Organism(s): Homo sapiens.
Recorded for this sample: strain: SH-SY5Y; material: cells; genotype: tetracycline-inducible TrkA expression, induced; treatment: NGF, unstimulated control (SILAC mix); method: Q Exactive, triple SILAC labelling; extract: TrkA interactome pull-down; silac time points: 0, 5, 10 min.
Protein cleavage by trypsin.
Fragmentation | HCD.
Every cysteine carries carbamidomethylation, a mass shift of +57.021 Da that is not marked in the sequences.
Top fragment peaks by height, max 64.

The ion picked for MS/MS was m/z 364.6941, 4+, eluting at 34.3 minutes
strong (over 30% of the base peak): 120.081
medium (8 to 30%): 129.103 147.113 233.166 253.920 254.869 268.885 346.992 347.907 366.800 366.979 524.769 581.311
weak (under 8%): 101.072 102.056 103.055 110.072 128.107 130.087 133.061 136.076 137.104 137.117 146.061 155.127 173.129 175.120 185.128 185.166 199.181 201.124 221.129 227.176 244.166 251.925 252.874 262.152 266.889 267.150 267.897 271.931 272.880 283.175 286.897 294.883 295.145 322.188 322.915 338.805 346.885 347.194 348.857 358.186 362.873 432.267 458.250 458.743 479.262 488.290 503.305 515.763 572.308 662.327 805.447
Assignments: 147.113 -> y1+ +K; 347.194 -> y3+ +AE; 805.447 -> y7+; 524.769 -> y9++ +DQ; 581.311 -> y10++ +I; 295.145 -> b2+ +FF; 129.103 -> y1-H2O+; 130.087 -> y1-NH3+; 572.308 -> y5-H2O+; 458.250 -> y8-H2O++; 458.743 -> y8-NH3++; 515.763 -> y9-H2O++; 267.150 -> a2+; 101.072 -> Q immonium; 102.056 -> E immonium; 120.081 -> F immonium
Proposed peptide: FFIDQSKKDAEK
Assignment confidence: probable
Chemical formula: C66H102N16O21; Calculated mass: 1454.7405 Da; Bond coverage: 5 of 11; Order not fixed by the main ion series: D4-Q5, S6-D9, A10-E11